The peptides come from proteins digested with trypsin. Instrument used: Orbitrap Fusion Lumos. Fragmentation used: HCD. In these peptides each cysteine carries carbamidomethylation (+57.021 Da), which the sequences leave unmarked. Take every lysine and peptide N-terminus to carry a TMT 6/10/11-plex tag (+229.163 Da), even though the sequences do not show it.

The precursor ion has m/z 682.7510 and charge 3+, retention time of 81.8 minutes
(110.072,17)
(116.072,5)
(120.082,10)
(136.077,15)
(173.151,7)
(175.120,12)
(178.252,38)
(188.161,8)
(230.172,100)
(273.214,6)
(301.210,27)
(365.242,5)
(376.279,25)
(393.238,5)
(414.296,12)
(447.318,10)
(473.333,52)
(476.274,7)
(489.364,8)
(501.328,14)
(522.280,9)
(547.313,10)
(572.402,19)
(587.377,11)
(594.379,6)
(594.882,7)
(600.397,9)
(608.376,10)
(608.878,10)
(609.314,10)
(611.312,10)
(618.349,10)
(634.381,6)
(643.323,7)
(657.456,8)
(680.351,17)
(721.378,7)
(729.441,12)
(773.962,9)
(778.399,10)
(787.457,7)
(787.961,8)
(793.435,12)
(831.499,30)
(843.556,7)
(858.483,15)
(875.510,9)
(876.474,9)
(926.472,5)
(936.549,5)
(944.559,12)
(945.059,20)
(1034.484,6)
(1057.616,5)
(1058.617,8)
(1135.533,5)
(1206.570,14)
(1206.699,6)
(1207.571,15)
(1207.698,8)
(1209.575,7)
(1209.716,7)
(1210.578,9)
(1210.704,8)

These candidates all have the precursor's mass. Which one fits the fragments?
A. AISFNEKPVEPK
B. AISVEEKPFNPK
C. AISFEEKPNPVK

It is B, AISVEEKPFNPK. Per candidate, the matched b and y ions number 6 for A, 13 for B and 5 for C.

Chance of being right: 0.99
Fragment ions:
  376.279 y1
  473.333 y2
  587.377 y3
  831.499 y5
  594.882 y6++
  301.210 b1
  414.296 b2
  501.328 b3
  600.397 b4
  729.441 b5
  858.483 b6
  608.376 b7++
  787.457 b10++
  273.214 a1
  572.402 a4
  120.082 imm(F)
  230.172 tag ion
  608.878 b7++ M+1
  787.961 b10++ M+1